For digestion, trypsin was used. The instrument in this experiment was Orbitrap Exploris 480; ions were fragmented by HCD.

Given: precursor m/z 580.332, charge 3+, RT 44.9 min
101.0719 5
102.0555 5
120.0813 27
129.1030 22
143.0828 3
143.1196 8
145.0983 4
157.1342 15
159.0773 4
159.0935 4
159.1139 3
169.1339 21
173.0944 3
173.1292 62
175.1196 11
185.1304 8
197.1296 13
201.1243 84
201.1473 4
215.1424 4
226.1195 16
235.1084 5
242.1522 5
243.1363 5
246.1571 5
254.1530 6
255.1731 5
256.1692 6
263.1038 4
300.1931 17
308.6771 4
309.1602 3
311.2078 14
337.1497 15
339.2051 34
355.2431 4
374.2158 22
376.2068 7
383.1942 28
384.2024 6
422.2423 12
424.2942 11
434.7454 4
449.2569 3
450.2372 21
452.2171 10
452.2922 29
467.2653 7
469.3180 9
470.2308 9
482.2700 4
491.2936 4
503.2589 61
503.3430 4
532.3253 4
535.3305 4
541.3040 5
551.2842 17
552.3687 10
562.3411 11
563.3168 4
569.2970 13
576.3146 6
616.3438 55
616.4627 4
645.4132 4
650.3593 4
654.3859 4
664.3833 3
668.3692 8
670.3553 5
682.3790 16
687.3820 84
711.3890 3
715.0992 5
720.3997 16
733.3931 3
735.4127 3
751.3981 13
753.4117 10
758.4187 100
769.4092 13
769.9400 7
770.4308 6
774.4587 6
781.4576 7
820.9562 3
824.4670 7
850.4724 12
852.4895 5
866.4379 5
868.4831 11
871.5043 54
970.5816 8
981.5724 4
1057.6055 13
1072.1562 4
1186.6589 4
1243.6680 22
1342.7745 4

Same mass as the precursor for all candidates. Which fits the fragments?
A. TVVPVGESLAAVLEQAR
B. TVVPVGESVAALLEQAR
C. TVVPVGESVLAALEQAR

Select C (TVVPVGESVLAALEQAR). The number of matched b and y ions is 16 for A, 18 for B and 21 for C.

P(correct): 99%
Peaks accounted for: [(175.12, "y_1"), (246.16, "y_2"), (374.22, "y_3"), (503.26, "y_4"), (616.34, "y_5"), (308.68, "y_5++"), (687.38, "y_6"), (758.42, "y_7"), (871.50, "y_8"), (970.58, "y_9"), (1057.61, "y_10"), (1186.66, "y_11"), (1243.67, "y_12"), (720.40, "y_14++"), (769.94, "y_15++"), (201.12, "b_2"), (300.19, "b_3"), (682.38, "b_7"), (769.41, "b_8"), (868.48, "b_9"), (981.57, "b_10"), (670.36, "y_6-NH3"), (711.39, "y_14-H2O++"), (535.33, "b_6-H2O"), (751.40, "b_8-H2O"), (850.47, "b_9-H2O"), (173.13, "a_2"), (654.39, "a_7"), (143.08, "int AA"), (157.13, "int LA-CO"), (169.13, "int VP-CO"), (185.13, "int LA"), (197.13, "int VP"), (243.14, "int LE"), (254.15, "int PVG"), (256.17, "int LAA"), (383.19, "int PVGE"), (569.30, "int PVGESV"), (101.07, "imm. Q"), (102.06, "imm. E")]